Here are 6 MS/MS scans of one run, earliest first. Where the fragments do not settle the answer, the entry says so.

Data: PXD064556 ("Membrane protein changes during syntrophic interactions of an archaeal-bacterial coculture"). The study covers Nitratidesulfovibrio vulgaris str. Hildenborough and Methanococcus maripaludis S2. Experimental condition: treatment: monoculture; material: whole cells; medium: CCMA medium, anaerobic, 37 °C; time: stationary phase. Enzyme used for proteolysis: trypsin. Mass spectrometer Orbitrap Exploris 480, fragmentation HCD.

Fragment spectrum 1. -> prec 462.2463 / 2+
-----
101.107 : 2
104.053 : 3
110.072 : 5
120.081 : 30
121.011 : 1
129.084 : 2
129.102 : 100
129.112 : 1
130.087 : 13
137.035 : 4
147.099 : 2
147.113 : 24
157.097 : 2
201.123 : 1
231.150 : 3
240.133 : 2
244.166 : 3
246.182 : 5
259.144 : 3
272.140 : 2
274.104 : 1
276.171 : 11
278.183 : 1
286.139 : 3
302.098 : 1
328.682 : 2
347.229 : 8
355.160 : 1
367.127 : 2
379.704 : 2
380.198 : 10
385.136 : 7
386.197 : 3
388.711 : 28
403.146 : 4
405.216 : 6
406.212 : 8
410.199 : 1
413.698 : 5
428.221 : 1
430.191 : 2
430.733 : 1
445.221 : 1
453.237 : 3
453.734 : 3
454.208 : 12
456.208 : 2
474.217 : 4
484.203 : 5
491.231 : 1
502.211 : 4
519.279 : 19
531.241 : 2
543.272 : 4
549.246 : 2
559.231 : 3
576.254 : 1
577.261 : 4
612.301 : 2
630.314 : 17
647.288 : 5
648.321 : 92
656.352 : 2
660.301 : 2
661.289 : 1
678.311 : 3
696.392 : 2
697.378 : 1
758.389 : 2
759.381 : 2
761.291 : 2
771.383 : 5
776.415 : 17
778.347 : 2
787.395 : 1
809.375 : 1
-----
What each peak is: 147.113 is y1, 246.182 is y2, 347.229 is y3, 519.279 is y5, 648.321 is y6, 776.415 is y7, 388.711 is y7^2, 276.171 is b2, 405.216 is b3, 577.261 is b5, 678.311 is b6, 129.102 is y1-H2O, 130.087 is y1-NH3, 630.314 is y6-H2O, 379.704 is y7-H2O^2, 380.198 is y7-NH3^2, 259.144 is b2-NH3, 660.301 is b6-H2O, 661.289 is b6-NH3, 453.237 is precursor-H2O^2, 453.734 is precursor-NH3^2, 201.123 is int TV, 274.104 is int GDT, 302.098 is int EGD, 403.146 is int EGDT, 430.191 is int KEGD, 101.107 is imm(K), 120.081 is imm(F)
ID: FKEGDTVK, secure
Error: +2.2 ppm
Intensity explained: 75%
Measured neutral mass: 922.478 Da
Order taken from the database: G4-D5

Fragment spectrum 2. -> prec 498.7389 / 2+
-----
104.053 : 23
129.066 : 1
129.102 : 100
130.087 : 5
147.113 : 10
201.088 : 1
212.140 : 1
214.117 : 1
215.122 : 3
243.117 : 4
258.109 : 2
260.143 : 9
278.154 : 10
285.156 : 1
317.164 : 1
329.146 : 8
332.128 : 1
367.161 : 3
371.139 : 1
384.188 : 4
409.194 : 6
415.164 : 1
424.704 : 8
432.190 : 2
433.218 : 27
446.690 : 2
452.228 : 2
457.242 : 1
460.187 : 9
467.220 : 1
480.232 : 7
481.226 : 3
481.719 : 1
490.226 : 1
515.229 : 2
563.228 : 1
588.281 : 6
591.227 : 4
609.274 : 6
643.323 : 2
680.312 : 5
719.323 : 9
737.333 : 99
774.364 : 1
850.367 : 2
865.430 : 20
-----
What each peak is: 147.113 is y1, 278.154 is y2, 409.194 is y3, 480.232 is y4, 609.274 is y5, 680.312 is y6, 737.333 is y7, 865.430 is y8, 433.218 is y8^2, 260.143 is b2, 317.164 is b3, 588.281 is b6, 719.323 is b7, 850.367 is b8, 129.102 is y1-H2O, 130.087 is y1-NH3, 424.704 is y8-NH3^2, 243.117 is b2-NH3, 490.226 is precursor-NH3^2, 129.066 is int GA, 201.088 is int AE, 258.109 is int GAE, 329.146 is int GAEA, 332.128 is int EAM, 104.053 is imm(M)
ID: MKGAEAMMK, secure
Error: +3.0 ppm
Intensity explained: 89%
Measured neutral mass: 995.463 Da
Order taken from the database: none

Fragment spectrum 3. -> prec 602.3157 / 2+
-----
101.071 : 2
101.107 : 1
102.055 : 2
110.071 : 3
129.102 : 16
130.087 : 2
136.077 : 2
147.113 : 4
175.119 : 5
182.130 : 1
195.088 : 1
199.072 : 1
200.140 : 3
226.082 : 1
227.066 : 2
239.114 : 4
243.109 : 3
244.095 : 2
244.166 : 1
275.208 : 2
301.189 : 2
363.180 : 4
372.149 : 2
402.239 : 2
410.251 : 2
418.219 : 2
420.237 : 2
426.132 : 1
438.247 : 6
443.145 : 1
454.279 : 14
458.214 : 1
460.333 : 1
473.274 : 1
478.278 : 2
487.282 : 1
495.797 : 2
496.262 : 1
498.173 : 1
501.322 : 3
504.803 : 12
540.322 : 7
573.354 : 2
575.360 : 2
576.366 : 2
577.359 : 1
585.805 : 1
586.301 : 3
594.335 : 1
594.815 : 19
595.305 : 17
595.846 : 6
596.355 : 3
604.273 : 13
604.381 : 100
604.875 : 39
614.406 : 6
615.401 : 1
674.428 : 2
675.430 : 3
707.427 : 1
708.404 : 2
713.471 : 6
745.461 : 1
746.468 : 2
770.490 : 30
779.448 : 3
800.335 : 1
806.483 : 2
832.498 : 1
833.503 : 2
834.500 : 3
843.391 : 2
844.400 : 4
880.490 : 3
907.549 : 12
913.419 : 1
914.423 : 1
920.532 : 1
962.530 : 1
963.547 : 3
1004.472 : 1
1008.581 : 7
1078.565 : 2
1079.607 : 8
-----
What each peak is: 147.113 is y1, 275.208 is y2, 244.095 is b2, 129.102 is y1-H2O, 130.087 is y1-NH3, 226.082 is b2-H2O, 227.066 is b2-NH3, 443.145 is b4-NH3, 101.071 is a1, 101.107 is imm(K), 102.055 is imm(E)
ID: QDESAVDALKK, probable
Error: +2.1 ppm
Intensity explained: 8%
Measured neutral mass: 1202.617 Da
Order taken from the database: Q1-D2, E3-L9

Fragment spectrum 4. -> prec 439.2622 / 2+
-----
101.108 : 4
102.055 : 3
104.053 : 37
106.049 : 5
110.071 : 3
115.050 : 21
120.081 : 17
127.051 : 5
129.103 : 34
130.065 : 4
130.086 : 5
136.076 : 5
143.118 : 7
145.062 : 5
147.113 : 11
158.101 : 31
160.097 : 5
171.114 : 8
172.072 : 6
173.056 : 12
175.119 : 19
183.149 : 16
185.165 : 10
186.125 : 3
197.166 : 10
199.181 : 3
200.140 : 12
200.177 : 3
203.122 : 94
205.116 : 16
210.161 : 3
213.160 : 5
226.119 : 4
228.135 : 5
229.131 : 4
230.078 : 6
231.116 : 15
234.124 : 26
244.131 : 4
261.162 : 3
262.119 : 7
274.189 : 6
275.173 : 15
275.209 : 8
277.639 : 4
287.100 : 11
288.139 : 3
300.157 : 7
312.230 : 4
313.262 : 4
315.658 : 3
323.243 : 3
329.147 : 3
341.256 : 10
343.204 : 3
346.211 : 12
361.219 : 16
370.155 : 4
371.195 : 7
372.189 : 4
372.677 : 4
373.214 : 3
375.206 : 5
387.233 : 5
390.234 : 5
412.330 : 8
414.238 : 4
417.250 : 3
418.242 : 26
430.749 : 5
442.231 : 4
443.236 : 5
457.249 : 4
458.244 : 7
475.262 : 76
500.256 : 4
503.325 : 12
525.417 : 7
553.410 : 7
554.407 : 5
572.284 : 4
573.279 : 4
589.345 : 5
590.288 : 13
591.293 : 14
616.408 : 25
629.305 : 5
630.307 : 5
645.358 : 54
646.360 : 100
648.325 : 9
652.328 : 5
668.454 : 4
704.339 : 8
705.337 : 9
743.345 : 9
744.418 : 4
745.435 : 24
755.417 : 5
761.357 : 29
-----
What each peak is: 147.113 is y1, 275.209 is y2, 390.234 is y3, 503.325 is y4, 616.408 is y5, 262.119 is b2, 375.206 is b3, 129.103 is y1-H2O, 130.086 is y1-NH3, 373.214 is y3-NH3, 234.124 is a2, 430.749 is precursor-NH3^2, 101.108 is imm(K), 120.081 is imm(F)
ID: NFLIDKK, uncertain; else NFIIDKK, uncertain
The I/L forms fit the peaks equally well.
Measured neutral mass: 876.510 Da
Further peaks fit a co-eluting peptide: KVLVIGGGDGGSVR, charge 3, m/z 438.59; its peaks: 175.119 is y1, 274.189 is y2, 341.256 is b3, 361.219 is y3, 418.242 is y4, 475.262 is y5, 553.410 is b5, 590.288 is y6, 704.339 is y8, 761.357 is y9

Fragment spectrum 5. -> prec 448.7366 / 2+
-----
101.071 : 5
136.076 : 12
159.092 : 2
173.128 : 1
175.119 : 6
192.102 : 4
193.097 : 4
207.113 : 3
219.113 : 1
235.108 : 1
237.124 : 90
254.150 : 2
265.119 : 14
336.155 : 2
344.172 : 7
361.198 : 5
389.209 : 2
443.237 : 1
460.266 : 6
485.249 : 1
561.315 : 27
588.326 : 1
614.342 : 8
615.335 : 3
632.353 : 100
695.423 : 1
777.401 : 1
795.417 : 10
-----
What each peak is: 175.119 is y1, 361.198 is y2, 460.266 is y3, 561.315 is y4, 632.353 is y5, 795.417 is y6, 265.119 is b2, 336.155 is b3, 344.172 is y2-NH3, 443.237 is y3-NH3, 614.342 is y5-H2O, 777.401 is y6-H2O, 389.209 is y6-H2O^2, 237.124 is a2, 207.113 is int YA-CO, 235.108 is int YA, 136.076 is imm(Y), 159.092 is imm(W)
ID: TYATVWR, secure
Error: +3.8 ppm
Intensity explained: 93%
Measured neutral mass: 895.459 Da
Order taken from the database: none

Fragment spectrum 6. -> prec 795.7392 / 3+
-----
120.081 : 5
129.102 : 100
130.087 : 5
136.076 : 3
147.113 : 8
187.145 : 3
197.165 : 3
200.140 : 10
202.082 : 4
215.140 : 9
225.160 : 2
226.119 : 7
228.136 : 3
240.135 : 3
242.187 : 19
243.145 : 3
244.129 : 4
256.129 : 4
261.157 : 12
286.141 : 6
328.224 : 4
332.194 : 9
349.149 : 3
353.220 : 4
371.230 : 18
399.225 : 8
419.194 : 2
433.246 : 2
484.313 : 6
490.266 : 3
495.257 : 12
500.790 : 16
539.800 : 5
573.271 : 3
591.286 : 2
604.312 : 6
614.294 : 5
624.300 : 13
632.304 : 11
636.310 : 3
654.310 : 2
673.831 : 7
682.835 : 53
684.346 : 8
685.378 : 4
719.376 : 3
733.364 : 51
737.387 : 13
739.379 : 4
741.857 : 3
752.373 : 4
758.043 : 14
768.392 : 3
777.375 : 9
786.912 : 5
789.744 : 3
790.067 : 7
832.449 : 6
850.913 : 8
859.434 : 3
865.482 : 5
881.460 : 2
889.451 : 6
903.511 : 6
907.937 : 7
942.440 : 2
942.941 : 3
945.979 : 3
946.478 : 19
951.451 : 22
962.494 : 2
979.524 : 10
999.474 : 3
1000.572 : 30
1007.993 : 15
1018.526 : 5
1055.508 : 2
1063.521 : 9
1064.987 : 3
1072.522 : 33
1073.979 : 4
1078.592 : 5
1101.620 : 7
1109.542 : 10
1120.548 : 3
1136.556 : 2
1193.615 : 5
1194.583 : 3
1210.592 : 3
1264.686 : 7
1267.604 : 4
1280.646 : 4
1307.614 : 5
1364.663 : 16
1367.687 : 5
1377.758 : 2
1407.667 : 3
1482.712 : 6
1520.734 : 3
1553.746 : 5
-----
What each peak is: 147.113 is y1, 261.157 is y2, 332.194 is y3, 495.257 is y4, 624.300 is y5, 737.387 is y6, 865.482 is y7, 433.246 is y7^2, 979.524 is y8, 490.266 is y8^2, 1078.592 is y9, 539.800 is y9^2, 1193.615 is y10, 1280.646 is y11, 1367.687 is y12, 684.346 is y12^2, 1482.712 is y13, 741.857 is y13^2, 1553.746 is y14, 777.375 is y14^2, 850.913 is y15^2, 907.937 is y16^2, 951.451 is y17^2, 1007.993 is y18^2, 1072.522 is y19^2, 1136.556 is y20^2, 758.043 is y20^3, 242.187 is b2, 371.230 is b3, 484.313 is b4, 832.449 is b7, 1018.526 is b9, 1307.614 is b12, 654.310 is b12^2, 1520.734 is b14, 881.460 is b16^2, 945.979 is b17^2, 129.102 is y1-H2O, 130.087 is y1-NH3, 243.145 is y2-H2O, 244.129 is y2-NH3, 719.376 is y6-H2O, 962.494 is y8-NH3, 942.440 is y17-H2O^2, 942.941 is y17-NH3^2, 999.474 is y18-NH3^2, 1063.521 is y19-H2O^2, 225.160 is b2-NH3, 353.220 is b3-H2O, 789.744 is precursor-H2O^3, 790.067 is precursor-NH3^3, 202.082 is int SN, 349.149 is int SNF, 120.081 is imm(F), 136.076 is imm(Y)
ID: LKELSNFADSSDVNKIEYANK, secure
Error: +4.1 ppm
Intensity explained: 57%
Measured neutral mass: 2384.196 Da
Order taken from the database: none